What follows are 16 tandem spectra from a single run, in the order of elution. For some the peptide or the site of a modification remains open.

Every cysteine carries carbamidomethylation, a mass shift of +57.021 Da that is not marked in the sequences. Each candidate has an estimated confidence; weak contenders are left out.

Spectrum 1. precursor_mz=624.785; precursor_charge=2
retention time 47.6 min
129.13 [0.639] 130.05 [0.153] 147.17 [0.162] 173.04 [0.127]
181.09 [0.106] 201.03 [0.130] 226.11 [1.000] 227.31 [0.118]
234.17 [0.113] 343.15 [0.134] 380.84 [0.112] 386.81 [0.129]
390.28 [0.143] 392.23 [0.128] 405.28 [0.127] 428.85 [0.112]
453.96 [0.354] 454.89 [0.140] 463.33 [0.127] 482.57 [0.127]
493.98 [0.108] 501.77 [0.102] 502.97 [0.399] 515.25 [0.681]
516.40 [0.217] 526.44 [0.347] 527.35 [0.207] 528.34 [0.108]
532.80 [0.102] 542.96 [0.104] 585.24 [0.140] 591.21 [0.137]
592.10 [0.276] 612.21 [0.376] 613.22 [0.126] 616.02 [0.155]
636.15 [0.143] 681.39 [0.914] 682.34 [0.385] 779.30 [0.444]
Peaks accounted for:
| m/z | ion |
|---|---|
| 147.17 | y1 +K |
| 234.17 | y2 +S |
| 515.25 | y5 +PPS |
| 779.30 | y7 +PS(+79.97) |
| 390.28 | y7 2+ |
| 129.13 | y1-H2O |
| 681.39 | y7-H3PO4 |
| 502.97 | y9 2+ or b10-H3PO4 2+ |
| 616.02 | p-H2O 2+ |
| 516.40 | y5 M+1 |
Possible sequences:
1) EDPKPS(+79.97)PPSSK: probable
Explained intensity: 40%; Protein match: Protein BNI4 (BNI4, P53858); Neutral mass: 1247.555 Da

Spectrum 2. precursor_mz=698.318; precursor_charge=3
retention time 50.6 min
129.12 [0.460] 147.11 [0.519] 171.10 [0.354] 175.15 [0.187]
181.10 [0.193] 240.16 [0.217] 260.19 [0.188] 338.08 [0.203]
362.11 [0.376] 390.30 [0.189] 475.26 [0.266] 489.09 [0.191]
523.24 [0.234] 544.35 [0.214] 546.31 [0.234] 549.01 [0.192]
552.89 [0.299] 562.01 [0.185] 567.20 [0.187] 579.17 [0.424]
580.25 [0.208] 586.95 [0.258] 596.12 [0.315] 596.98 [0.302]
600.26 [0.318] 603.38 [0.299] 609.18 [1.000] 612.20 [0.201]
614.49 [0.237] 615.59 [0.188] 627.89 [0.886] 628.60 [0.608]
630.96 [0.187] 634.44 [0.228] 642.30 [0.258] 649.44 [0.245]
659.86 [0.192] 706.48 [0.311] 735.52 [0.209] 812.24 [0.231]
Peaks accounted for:
| m/z | ion |
|---|---|
| 175.15 | y1 +R |
| 390.30 | y3 +SK |
| 634.44 | y5 +ED |
| 735.52 | y6 +T |
| 579.17 | y10 2+ |
| 627.89 | y11 2+ +P |
| 171.10 | b2 +AV |
| 338.08 | b3 +S(+79.97) |
| 240.16 | b3-H3PO4 |
| 630.96 | b13-H3PO4 2+ |
Possible sequences:
1) AVS(+79.97)PTDSTPPSTHTEDSKR: favoured
2) AVSPTDST(+79.97)PPSTHTEDSKR: outside chance
Neutral mass: 2091.932 Da

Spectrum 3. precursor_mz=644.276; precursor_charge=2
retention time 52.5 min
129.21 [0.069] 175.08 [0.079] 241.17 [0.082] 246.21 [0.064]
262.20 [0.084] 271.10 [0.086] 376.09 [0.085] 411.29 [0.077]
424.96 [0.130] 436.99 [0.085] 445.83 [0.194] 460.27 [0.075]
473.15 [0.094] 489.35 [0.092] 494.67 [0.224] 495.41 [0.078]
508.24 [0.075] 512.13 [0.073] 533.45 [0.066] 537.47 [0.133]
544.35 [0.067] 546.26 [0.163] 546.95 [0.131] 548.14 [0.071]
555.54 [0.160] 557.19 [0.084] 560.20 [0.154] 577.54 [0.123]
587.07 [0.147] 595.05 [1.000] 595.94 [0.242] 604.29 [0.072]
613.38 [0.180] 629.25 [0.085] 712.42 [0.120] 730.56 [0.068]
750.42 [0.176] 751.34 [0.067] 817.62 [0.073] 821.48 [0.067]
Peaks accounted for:
| m/z | ion |
|---|---|
| 175.08 | y1 +R |
| 262.20 | y2 +S |
| 376.09 | y3 +N |
| 489.35 | y4 +L |
| 560.20 | y5 +A |
| 460.27 | b6 |
| 629.25 | y6-H3PO4 |
| 730.56 | y7-H3PO4 |
| 817.62 | y8-H3PO4 |
| 544.35 | b7-NH3 |
| 595.05 | p-H3PO4 2+ |
Possible sequences:
1) GGGNSSTS(+79.97)ALNSR: favoured
2) GGGNSST(+79.97)SALNSR: outside chance
3) GGGNSS(+79.97)TSALNSR: outside chance
Protein match: Autophagy-related protein 13 (ATG13, Q06628); Neutral mass: 1286.537 Da

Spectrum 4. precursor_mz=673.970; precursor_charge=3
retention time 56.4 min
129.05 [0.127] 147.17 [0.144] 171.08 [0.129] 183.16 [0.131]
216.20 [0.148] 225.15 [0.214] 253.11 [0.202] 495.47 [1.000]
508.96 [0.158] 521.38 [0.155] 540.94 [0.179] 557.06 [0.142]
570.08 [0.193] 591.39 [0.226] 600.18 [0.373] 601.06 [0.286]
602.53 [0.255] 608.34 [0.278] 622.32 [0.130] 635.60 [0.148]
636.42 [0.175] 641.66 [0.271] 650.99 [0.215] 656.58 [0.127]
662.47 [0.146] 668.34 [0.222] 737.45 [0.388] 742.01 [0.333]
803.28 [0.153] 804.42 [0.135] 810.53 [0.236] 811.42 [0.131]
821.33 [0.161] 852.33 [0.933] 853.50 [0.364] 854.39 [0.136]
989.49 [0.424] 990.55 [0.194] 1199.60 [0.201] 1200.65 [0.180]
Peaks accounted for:
| m/z | ion |
|---|---|
| 521.38 | y5 |
| 608.34 | y6 +S |
| 737.45 | y7 +E |
| 852.33 | y8 +D |
| 989.49 | y9 +H |
| 495.47 | y9 2+ |
| 1199.60 | y11 +PI |
| 600.18 | y11 2+ |
| 650.99 | y12 2+ +T |
| 602.53 | y16 3+ |
| 216.20 | b2 +NT |
| 821.33 | b7 |
| 810.53 | y15-H3PO4 2+ |
| 622.32 | b6-H3PO4 |
| 803.28 | b7-H2O |
| 591.39 | y11-H2O 2+ or y6-NH3 |
| 742.01 | y14-H3PO4 2+ or b13-NH3 2+ |
| 641.66 | p-H3PO4 3+ |
| 668.34 | p-H2O 3+ |
| 853.50 | y8 M+1 |
| 990.55 | y9 M+1 |
| 1200.65 | y11 M+1 |
Possible sequences:
1) NTSHS(+79.97)ITPIHDESTSASR: favoured
2) NTSHSIT(+79.97)PIHDESTSASR: outside chance
3) NTS(+79.97)HSITPIHDESTSASR: outside chance
Protein match: Protein SIP5 (SIP5, P40210); Neutral mass: 2018.888 Da

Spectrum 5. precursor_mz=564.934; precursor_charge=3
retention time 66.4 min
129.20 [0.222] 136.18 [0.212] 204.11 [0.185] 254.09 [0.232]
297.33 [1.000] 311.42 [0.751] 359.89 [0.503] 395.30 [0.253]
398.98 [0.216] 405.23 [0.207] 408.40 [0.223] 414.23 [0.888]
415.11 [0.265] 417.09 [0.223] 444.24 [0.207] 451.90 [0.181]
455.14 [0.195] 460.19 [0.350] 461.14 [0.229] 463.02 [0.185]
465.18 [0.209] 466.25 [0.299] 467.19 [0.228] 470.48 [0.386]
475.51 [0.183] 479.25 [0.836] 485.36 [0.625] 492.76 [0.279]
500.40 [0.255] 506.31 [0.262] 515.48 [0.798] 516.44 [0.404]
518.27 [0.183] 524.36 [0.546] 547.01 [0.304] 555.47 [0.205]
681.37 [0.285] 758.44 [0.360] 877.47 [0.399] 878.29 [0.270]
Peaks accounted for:
| m/z | ion |
|---|---|
| 204.11 | y2 +GK |
| 518.27 | y5 +DAQ |
| 877.47 | y8 +PVY |
| 455.14 | b4 |
| 129.20 | y1-H2O |
| 254.09 | b2-NH3 |
| 524.36 | b5-H3PO4 |
| 359.89 | b7-H3PO4 2+ |
| 408.40 | b8-H3PO4 2+ |
| 311.42 | b6-H3PO4 2+ or b5 2+ |
| 681.37 | y6 or b12 2+ |
| 878.29 | y8 M+1 |
Possible sequences:
1) NRSPS(+79.97)PPPVYDAQGK: favoured
2) NRS(+79.97)PSPPPVYDAQGK: outside chance
Protein match: Branchpoint-bridging protein (MSL5, Q12186); Neutral mass: 1691.780 Da

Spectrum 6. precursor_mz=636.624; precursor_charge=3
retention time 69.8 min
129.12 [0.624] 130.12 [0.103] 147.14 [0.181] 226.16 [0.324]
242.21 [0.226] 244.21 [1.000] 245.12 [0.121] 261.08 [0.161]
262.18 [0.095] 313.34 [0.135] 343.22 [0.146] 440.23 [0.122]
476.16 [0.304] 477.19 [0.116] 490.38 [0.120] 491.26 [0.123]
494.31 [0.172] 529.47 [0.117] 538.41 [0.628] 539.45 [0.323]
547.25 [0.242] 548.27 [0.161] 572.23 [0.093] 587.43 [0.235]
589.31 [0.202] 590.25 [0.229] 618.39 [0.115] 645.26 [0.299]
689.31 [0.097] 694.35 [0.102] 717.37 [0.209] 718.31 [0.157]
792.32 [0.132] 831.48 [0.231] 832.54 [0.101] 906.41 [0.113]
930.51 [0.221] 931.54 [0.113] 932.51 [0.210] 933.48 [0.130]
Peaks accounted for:
| m/z | ion |
|---|---|
| 147.14 | y1 +K |
| 261.08 | y2 +N |
| 589.31 | y5 +TNL |
| 717.37 | y7 +GA |
| 831.48 | y8 +N |
| 645.26 | b5 |
| 792.32 | b6 +F |
| 906.41 | b7 +N |
| 226.16 | b2-H3PO4 |
| 476.16 | b4-H3PO4 |
| 694.35 | b6-H3PO4 |
| 490.38 | b9-H3PO4 2+ |
| 587.43 | b10-H2O 2+ |
| 129.12 | a1 or y1-H2O |
| 547.25 | b5-H3PO4 or b10-H3PO4 2+ |
| 477.19 | b4-H3PO4 M+1 |
Possible sequences:
1) RS(+79.97)SYAFNNGNGATNLNK: favoured
2) RSS(+79.97)YAFNNGNGATNLNK: outside chance
Protein match: Deadenylation-dependent mRNA-decapping factor PAT1 (PAT1, P25644); Neutral mass: 1906.850 Da

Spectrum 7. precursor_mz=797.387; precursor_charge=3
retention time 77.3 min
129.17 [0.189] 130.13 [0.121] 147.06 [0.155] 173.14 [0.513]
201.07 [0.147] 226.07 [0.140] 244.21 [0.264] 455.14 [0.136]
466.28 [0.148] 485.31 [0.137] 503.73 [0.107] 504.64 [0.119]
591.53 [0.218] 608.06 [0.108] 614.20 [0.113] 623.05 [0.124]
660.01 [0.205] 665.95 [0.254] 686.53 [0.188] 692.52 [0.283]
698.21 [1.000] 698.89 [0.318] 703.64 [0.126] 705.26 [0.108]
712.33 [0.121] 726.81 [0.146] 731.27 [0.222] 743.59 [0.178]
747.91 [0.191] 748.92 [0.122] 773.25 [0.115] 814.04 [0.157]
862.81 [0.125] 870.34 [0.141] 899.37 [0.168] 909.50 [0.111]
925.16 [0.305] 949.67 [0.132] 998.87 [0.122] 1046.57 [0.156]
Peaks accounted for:
| m/z | ion |
|---|---|
| 147.06 | y1 +K |
| 244.21 | y2 +P |
| 712.33 | y6 |
| 870.34 | y8 +GT |
| 862.81 | y16 2+ |
| 998.87 | y19 2+ +TAV |
| 201.07 | b2 +TV |
| 692.52 | b14 2+ |
| 226.07 | y2-H2O |
| 485.31 | y5-H3PO4 |
| 614.20 | y6-H3PO4 |
| 909.50 | y9-H3PO4 |
| 455.14 | y9-H3PO4 2+ |
| 814.04 | y16-H3PO4 2+ |
| 949.67 | y19-H3PO4 2+ |
| 1046.57 | y21-H3PO4 2+ |
| 173.14 | a2 |
| 665.95 | y19 3+ or y20-H3PO4 3+ |
| 698.21 | y20 3+ or y21-H3PO4 3+ |
Possible sequences:
1) TVPPTAVNSTLNSTHGTETAS(+79.97)PK: favoured
2) TVPPTAVNSTLNSTHGTET(+79.97)ASPK: outside chance
Protein match: Adenylate cyclase (CYR1, P08678); Neutral mass: 2389.139 Da

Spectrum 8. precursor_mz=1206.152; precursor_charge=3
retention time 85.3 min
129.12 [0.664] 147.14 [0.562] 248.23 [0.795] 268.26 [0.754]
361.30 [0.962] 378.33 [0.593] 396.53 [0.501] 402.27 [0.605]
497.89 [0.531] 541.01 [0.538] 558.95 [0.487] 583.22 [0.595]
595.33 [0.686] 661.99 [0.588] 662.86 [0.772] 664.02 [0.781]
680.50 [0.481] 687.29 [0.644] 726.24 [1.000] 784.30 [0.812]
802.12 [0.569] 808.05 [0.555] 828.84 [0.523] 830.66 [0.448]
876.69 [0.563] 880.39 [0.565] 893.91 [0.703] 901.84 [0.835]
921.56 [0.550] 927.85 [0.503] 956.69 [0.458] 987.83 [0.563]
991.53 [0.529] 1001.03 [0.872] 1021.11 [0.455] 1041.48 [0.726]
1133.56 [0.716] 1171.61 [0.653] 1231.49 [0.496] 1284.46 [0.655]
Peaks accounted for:
| m/z | ion |
|---|---|
| 147.14 | y1 +K |
| 248.23 | y2 +T |
| 361.30 | y3 +L |
| 595.33 | y5 +AY |
| 1041.48 | y9 |
| 1284.46 | y11 +NE |
| 558.95 | b10 2+ |
| 1231.49 | b11 +D |
| 901.84 | b16 2+ |
| 129.12 | y1-H2O |
| 1133.56 | b11-H3PO4 |
Possible sequences:
1) KRGSS(+79.97)SFGNDDINNNDDDDDANEDDESAYLTK: outside chance
2) KRGSSS(+79.97)FGNDDINNNDDDDDANEDDESAYLTK: outside chance
3) KRGS(+79.97)SSFGNDDINNNDDDDDANEDDESAYLTK: outside chance
Protein match: SIT4-associating protein SAP155 (SAP155, P43612); Neutral mass: 3615.434 Da

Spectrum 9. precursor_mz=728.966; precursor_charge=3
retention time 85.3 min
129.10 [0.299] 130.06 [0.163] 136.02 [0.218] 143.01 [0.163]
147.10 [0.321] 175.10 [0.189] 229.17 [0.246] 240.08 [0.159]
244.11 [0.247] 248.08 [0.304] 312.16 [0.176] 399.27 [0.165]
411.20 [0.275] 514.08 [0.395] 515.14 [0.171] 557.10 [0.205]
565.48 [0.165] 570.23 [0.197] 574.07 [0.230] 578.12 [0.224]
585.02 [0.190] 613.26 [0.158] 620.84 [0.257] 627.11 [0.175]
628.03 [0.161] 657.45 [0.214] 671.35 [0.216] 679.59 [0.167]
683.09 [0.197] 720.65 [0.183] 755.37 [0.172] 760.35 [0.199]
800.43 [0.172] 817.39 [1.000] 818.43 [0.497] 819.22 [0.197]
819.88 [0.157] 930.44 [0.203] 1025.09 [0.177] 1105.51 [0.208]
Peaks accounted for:
| m/z | ion |
|---|---|
| 147.10 | y1 +K |
| 248.08 | y2 +T |
| 411.20 | y3 +Y |
| 760.35 | y6 +GEY |
| 817.39 | y7 +G |
| 930.44 | y8 +I |
| 143.01 | b2 +AA |
| 399.27 | b4 +QQ |
| 514.08 | b5 +D |
| 129.10 | y1-H2O |
| 136.02 | Y immonium |
| 515.14 | b5 M+1 |
| 818.43 | y7 M+1 |
Possible sequences:
1) AAQQDSS(+79.97)EDENIGGEYYTK: uncertain
2) AAQQDS(+79.97)SEDENIGGEYYTK: uncertain
Protein match: Ubiquitin carboxyl-terminal hydrolase 1 (UBP1, P25037); Neutral mass: 2183.876 Da

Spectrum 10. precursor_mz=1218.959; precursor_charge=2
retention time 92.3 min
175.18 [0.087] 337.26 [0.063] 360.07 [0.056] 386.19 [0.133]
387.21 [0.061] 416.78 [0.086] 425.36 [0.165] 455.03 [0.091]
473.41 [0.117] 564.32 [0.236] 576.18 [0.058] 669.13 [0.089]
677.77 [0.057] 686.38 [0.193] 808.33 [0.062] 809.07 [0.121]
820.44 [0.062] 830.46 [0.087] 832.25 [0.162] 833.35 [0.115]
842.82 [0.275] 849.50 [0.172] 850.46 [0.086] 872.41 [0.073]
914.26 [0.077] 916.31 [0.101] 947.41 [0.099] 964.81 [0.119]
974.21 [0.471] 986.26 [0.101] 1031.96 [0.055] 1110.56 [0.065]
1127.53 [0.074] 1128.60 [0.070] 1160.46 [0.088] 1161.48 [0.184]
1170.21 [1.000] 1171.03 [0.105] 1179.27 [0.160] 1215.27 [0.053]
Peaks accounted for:
| m/z | ion |
|---|---|
| 175.18 | y1 +R |
| 386.19 | y3 +PN |
| 473.41 | y4 +S |
| 686.38 | y6 +GR |
| 849.50 | y7 +Y |
| 964.81 | y8 +D |
| 1127.53 | y9 +Y |
| 808.33 | y13 2+ |
| 947.41 | y8-NH3 |
| 1110.56 | y9-NH3 |
| 842.82 | y14-H3PO4 2+ |
| 974.21 | y16-H3PO4 2+ |
| 1170.21 | p-H3PO4 2+ |
| 850.46 | y7 M+1 |
Possible sequences:
1) GYGDFDS(+79.97)EDEDYDYGRSPNR: probable
Explained intensity: 53%; Protein match: Protein YSC84 (YSC84, P32793); Neutral mass: 2435.903 Da

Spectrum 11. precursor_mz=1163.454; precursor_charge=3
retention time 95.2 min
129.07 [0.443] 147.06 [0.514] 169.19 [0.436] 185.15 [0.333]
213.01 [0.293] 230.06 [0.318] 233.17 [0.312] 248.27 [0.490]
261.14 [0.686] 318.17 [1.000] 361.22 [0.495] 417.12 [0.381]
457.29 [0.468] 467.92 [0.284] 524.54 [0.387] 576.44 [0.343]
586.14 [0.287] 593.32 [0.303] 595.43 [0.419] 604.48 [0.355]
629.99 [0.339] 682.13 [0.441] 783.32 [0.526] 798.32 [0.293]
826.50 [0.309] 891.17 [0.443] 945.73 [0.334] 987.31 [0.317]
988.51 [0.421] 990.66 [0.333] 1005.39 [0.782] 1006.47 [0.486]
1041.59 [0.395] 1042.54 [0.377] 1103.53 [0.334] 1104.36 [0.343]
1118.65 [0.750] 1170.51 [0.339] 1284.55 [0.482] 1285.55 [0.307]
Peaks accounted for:
| m/z | ion |
|---|---|
| 147.06 | y1 +K |
| 248.27 | y2 +T |
| 361.22 | y3 +L |
| 524.54 | y4 +Y |
| 595.43 | y5 +A |
| 1041.59 | y9 |
| 1170.51 | y10 +E |
| 586.14 | y10 2+ |
| 1284.55 | y11 +N |
| 467.92 | b4 |
| 988.51 | b9 |
| 457.29 | b5-H3PO4 |
| 1005.39 | b10-H3PO4 |
| 129.07 | a1 or y1-H2O |
| 1006.47 | b10-H3PO4 M+1 |
| 1285.55 | y11 M+1 |
Possible sequences:
1) RGSS(+79.97)SFGNDDINNNDDDDDANEDDESAYLTK: outside chance
2) RGSSS(+79.97)FGNDDINNNDDDDDANEDDESAYLTK: outside chance
3) RGS(+79.97)SSFGNDDINNNDDDDDANEDDESAYLTK: outside chance
Protein match: SIT4-associating protein SAP155 (SAP155, P43612); Neutral mass: 3487.340 Da

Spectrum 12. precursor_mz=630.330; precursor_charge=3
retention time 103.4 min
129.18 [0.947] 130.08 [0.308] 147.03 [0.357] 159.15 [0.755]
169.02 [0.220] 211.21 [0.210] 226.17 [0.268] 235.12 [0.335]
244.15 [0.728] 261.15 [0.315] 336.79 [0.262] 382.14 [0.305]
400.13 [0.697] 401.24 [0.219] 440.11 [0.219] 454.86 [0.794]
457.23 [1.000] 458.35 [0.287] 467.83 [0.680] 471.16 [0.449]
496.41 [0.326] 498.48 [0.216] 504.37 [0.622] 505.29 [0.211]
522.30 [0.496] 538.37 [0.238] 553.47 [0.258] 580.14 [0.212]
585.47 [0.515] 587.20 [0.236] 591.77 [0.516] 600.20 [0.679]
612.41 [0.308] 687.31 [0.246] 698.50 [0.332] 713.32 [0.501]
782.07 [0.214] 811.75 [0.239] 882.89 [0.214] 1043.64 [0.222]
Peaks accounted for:
| m/z | ion |
|---|---|
| 147.03 | y1 +K |
| 261.15 | y2 +N |
| 457.23 | y4 +PV |
| 585.47 | y5 +K |
| 698.50 | y6 +L |
| 454.86 | y8 2+ +PL |
| 400.13 | b3 +DFH |
| 471.16 | b4 +A |
| 600.20 | b5 +E |
| 713.32 | b6 +L |
| 244.15 | y2-NH3 |
| 496.41 | y9-H3PO4 2+ |
| 382.14 | b3-H2O |
| 587.20 | b10-H2O 2+ |
| 235.12 | a2 |
| 401.24 | b3 M+1 |
| 458.35 | y4 M+1 |
Possible sequences:
1) DFHAELST(+79.97)PLLKPVNK: favoured
2) DFHAELS(+79.97)TPLLKPVNK: outside chance
Protein match: Homocitrate synthase, mitochondrial (LYS21, Q12122); Neutral mass: 1887.968 Da

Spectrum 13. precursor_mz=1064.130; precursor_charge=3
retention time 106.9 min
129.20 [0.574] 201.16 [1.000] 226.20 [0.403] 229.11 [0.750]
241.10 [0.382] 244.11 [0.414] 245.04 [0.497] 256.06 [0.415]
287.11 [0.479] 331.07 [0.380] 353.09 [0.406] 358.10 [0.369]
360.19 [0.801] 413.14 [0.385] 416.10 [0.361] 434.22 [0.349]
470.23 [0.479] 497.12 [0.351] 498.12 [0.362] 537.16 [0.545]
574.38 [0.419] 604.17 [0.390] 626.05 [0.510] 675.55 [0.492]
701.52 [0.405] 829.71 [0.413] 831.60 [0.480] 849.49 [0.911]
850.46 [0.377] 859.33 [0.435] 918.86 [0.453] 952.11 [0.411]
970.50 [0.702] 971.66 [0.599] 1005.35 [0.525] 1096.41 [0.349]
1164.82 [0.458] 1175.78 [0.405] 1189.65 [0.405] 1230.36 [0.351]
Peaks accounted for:
| m/z | ion |
|---|---|
| 537.16 | y4 |
| 849.49 | y7 +PSK |
| 952.11 | y17 2+ |
| 229.11 | b2 +VE |
| 358.10 | b3 +E |
| 129.20 | y1-H2O |
| 201.16 | a2 |
| 850.46 | y7 M+1 |
Possible sequences:
1) VEEDGNVADEDDEIGVAQMASS(+79.97)PSKDQFK: favoured
2) VEEDGNVADEDDEIGVAQMAS(+79.97)SPSKDQFK: outside chance
3) VEEDGNVADEDDEIGVAQMASSPS(+79.97)KDQFK: outside chance
Protein match: Kelch repeat-containing protein 1 (KEL1, P38853); Neutral mass: 3189.368 Da

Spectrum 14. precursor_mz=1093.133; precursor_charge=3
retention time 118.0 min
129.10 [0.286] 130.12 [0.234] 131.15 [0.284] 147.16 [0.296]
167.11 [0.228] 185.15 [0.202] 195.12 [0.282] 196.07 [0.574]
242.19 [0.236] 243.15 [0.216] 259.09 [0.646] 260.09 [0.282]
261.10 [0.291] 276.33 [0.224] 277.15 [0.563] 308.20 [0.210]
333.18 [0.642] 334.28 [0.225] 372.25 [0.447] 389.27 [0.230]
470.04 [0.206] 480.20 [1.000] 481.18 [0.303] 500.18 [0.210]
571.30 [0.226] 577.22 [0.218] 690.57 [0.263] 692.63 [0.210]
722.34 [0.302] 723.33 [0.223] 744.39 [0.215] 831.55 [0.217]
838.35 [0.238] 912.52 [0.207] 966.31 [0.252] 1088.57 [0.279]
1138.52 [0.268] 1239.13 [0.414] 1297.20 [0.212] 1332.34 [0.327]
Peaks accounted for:
| m/z | ion |
|---|---|
| 147.16 | y1 +K |
| 276.33 | y2 +E |
| 333.18 | y3 +G |
| 167.11 | y3 2+ |
| 480.20 | y4 +F |
| 722.34 | y6 +EL |
| 277.15 | b2 +EM(+15.99) |
| 838.35 | b15 2+ |
| 129.10 | y1-H2O |
| 1239.13 | y22-H3PO4 2+ |
| 500.18 | b4-H2O |
| 571.30 | b5-H2O |
| 259.09 | b2-H2O or y2-NH3 |
| 966.31 | y16 2+ or y8 |
| 481.18 | y4 M+1 |
Possible sequences:
1) EM(+15.99)LQANAMGLRDEEAPS(+79.97)ENEEDELFGEK: probable
Explained intensity: 47%; Protein match: Transcription initiation factor IIF subunit alpha (TFG1, P41895); Neutral mass: 3276.377 Da

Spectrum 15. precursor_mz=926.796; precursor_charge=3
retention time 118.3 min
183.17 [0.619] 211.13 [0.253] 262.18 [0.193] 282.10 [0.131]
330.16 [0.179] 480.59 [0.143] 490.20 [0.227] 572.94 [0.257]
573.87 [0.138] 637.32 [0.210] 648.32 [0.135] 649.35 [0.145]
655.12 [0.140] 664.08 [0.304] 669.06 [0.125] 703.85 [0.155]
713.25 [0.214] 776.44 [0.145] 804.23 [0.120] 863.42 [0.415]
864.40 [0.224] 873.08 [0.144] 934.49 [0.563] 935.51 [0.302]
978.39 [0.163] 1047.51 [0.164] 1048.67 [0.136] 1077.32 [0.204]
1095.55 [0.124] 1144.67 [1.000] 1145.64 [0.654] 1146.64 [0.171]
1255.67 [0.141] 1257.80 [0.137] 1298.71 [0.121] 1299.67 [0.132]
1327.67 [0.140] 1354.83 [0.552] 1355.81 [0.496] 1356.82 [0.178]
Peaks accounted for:
| m/z | ion |
|---|---|
| 262.18 | y2 +SR |
| 648.32 | y6 |
| 776.44 | y7 +Q |
| 863.42 | y8 +S |
| 934.49 | y9 +A |
| 1047.51 | y10 +L |
| 1144.67 | y11 +P |
| 572.94 | y11 2+ |
| 1257.80 | y12 +L |
| 1354.83 | y13 +P |
| 211.13 | b3 2+ +RTY |
| 1095.55 | b9 |
| 669.06 | y13-H2O 2+ |
| 637.32 | b5-H3PO4 |
| 804.23 | b6-H2O |
| 978.39 | b8-H2O |
| 1255.67 | b12-H3PO4 |
| 664.08 | b13-H3PO4 2+ |
| 703.85 | b13-H2O 2+ |
| 713.25 | b13 2+ or y14 2+ |
| 864.40 | y8 M+1 |
| 1048.67 | y10 M+1 |
| 1145.64 | y11 M+1 |
| 1355.81 | y13 M+1 |
Possible sequences:
1) RTYS(+79.97)FSSSVSGNAPLPLASQSSLVSR: uncertain
2) RTYSFS(+79.97)SSVSGNAPLPLASQSSLVSR: outside chance
3) RT(+79.97)YSFSSSVSGNAPLPLASQSSLVSR: outside chance
4) RTYSFSS(+79.97)SVSGNAPLPLASQSSLVSR: outside chance
Protein match: Nucleoporin NUP145 (NUP145, P49687); Neutral mass: 2777.366 Da

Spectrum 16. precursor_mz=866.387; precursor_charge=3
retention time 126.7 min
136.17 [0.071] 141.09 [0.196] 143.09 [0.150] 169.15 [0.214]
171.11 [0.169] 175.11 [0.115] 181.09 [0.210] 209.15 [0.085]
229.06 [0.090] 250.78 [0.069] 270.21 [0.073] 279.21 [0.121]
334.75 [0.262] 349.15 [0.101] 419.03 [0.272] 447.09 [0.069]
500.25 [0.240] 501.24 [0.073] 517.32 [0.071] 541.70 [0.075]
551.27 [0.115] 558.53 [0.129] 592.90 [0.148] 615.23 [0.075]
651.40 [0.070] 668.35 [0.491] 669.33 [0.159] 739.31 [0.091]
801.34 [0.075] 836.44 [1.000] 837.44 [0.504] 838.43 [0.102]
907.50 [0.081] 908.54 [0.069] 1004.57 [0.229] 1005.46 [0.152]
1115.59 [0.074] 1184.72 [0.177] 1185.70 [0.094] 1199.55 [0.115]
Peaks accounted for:
| m/z | ion |
|---|---|
| 175.11 | y1 +R |
| 500.25 | y4 +PVE |
| 250.78 | y4 2+ |
| 668.35 | y6 +PA |
| 334.75 | y6 2+ |
| 739.31 | y7 +A |
| 836.44 | y8 +P |
| 419.03 | y8 2+ |
| 907.50 | y9 +A |
| 1004.57 | y10 +P |
| 171.11 | b2 +AV |
| 270.21 | b3 +V |
| 651.40 | y6-NH3 |
| 1184.72 | y12-H3PO4 |
| 592.90 | y12-H3PO4 2+ |
| 143.09 | a2 |
| 501.24 | y4 M+1 |
| 669.33 | y6 M+1 |
| 837.44 | y8 M+1 |
| 1005.46 | y10 M+1 |
| 1185.70 | y12-H3PO4 M+1 |
Possible sequences:
1) AVVEGFDETS(+79.97)AEPT(+79.97)PAPAPAPVER: uncertain
2) AVVEGFDET(+79.97)SAEPT(+79.97)PAPAPAPVER: outside chance
Protein match: ATP-dependent helicase FUN30 (FUN30, P31380); Neutral mass: 2596.139 Da

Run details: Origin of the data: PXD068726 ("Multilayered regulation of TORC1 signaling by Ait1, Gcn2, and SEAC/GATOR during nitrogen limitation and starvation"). Species of origin: Saccharomyces cerevisiae. Cleaved with trypsin. Spectra were acquired on Orbitrap Fusion Lumos. Fragment m/z values are accurate only to about 0.5.